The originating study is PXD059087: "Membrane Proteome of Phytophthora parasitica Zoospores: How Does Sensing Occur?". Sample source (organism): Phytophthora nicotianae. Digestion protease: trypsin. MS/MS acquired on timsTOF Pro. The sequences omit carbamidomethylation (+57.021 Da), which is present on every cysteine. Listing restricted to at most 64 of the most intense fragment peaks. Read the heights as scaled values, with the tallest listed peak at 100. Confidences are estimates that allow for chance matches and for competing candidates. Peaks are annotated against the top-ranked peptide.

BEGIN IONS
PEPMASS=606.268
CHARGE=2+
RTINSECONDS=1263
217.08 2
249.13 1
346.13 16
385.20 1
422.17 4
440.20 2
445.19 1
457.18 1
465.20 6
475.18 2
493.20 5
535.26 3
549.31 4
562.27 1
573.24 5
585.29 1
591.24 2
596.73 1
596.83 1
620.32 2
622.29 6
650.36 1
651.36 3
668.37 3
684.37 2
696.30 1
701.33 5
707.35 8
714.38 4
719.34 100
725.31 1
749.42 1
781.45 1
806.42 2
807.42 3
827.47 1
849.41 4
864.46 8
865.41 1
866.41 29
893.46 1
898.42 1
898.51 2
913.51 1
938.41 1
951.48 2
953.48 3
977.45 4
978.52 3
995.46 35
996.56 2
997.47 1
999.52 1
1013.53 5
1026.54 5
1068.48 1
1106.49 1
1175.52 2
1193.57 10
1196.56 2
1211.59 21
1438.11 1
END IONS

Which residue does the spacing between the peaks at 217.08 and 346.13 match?
With a residue mass of 129.04, glutamate (E) matches the gap of 129.05.

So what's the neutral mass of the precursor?
In daltons, 1210.521, from (m/z − 1.00728) × 2.

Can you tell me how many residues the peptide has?
The peptide has 10 residues.

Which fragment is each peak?
719.34 → y6
995.46 → y8
866.41 → y7
346.13 → b3
622.29 → y5
465.20 → a4
701.33 → y6-H2O
493.20 → b4
573.24 → internal PSLCD
977.45 → y8-H2O
422.17 → y3
535.26 → y4
217.08 → b2
475.18 → b4-H2O
1106.49 → y9-H2O

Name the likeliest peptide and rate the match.
- SEEFPSLCDK, 0.99

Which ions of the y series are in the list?
y3, y4, y5, y6, y7 and y8.

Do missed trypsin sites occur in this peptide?
None were missed.

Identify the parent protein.
Protein transport protein SEC31 (L917_10854, W2L1E7), residues 688 to 697; the same sequence is also encoded elsewhere (other genes: 3).

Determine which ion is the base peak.
The signal at m/z 719.34 is annotated y6: the last 6 residues (PSLCDK), charge 1+.